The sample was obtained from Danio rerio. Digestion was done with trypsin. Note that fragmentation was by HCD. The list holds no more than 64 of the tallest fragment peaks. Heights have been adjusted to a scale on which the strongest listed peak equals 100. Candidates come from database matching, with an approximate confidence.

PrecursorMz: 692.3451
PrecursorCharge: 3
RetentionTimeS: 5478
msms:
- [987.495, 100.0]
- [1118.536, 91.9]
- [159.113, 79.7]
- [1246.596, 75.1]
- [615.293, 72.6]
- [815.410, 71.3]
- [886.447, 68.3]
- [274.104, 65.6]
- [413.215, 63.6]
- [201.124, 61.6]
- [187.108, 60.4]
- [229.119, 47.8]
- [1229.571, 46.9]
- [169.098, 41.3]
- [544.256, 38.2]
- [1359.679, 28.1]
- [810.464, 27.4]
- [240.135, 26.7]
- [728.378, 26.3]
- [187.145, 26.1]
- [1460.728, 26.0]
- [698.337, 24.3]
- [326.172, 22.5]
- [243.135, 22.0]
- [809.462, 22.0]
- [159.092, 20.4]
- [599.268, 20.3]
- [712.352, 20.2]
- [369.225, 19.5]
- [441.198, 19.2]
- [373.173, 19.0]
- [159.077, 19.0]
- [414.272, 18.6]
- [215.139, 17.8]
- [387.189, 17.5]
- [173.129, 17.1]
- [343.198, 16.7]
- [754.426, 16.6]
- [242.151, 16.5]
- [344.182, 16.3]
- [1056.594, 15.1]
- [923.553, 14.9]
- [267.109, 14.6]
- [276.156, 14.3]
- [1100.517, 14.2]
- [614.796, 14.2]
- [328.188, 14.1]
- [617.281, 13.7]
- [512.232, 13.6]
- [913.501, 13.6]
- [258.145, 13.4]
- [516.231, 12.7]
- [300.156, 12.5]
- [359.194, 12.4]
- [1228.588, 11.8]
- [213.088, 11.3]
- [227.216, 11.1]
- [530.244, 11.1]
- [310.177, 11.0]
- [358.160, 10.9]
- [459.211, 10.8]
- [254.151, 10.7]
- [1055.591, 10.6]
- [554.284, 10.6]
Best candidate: VSADLETIQMTASLAMHEK
Confidence: 99%
Modifications: none | Theoretical neutral mass: 2074.0075 Da | Share of listed intensity explained: 76% | Protein: Vitellogenin 4 precursor (vtg4, A0A8M1NAN4) | Location: 406-424 | Precursor neutral mass: 2074.013 Da | Stretches of unproven order: V1-S2, L5-T7, E18-K19
Marked peaks: 987.495 [y9] | 1118.536 [y10] | 159.113 [a2] | 1246.596 [y11] | 815.410 [y7] | 886.447 [y8] | 274.104 [SAD internal] | 413.215 [y3] | 201.124 [SL internal] | 187.108 [b2] | 229.119 [DL internal] | 1229.571 [y11-NH3] | 169.098 [b2-H2O] | 544.256 [y4] | 1359.679 [y12] | 240.135 [b3-H2O] | 728.378 [y6] | 187.145 [TI-CO internal] | 1460.728 [b14] | 698.337 [b7-H2O] | 326.172 [LET-H2O internal] | 243.135 [LE internal] | 373.173 [b4] | 159.077 [SA internal] | 215.139 [TI internal] | 387.189 [SADL internal] | 173.129 [SL-CO internal] | 343.198 [TIQ internal] | 242.151 [IQ internal] | 344.182 [LET internal] | 267.109 [HE internal] | 276.156 [y2] | 1100.517 [y10-H2O] | 614.796 [y11-H2O++] | 258.145 [b3] | 300.156 [ADL internal] | 1228.588 [y11-H2O] | 358.160 [DLE internal] | 459.211 [DLET internal]